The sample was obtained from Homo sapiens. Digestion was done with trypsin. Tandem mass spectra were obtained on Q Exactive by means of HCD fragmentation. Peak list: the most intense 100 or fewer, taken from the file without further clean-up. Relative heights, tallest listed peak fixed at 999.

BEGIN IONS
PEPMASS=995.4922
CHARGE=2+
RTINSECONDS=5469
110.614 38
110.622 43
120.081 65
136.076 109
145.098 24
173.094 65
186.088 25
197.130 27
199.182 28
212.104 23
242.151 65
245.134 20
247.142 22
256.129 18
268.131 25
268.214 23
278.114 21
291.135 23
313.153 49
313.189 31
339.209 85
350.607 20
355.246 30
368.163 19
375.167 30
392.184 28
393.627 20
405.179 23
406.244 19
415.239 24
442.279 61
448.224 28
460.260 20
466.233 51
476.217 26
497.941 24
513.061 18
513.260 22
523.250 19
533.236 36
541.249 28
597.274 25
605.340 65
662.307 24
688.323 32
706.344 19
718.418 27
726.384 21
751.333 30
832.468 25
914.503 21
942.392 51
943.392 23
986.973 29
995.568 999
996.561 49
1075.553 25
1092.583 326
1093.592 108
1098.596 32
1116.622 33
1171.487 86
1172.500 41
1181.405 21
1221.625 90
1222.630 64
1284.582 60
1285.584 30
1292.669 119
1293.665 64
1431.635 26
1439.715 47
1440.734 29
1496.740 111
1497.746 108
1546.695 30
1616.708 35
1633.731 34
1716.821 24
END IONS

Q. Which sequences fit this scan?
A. TATGYGFAEPYNLYSSLK(+8)
Confidence in the match: 99%

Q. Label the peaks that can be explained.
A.
120.081	imm. F
136.076	imm. Y
145.098	a2
173.094	b2
256.129	b3-H2O
268.214	y2
278.114	YN internal
313.153	b4-H2O
355.246	y3
368.163	YGF internal
375.167	PYN internal
405.179	GFAE internal
442.279	y4
476.217	b5-H2O
533.236	b6-H2O
605.340	y5
718.418	y6
751.333	b8-H2O
832.468	y7
986.973	precursor-NH3^2
1075.553	y9-NH3
1092.583	y9
1093.592	y9 iso1
1221.625	y10
1222.630	y10 iso1
1292.669	y11
1293.665	y11 iso1
1439.715	y12
1496.740	y13
1497.746	y13 iso1
1716.821	y15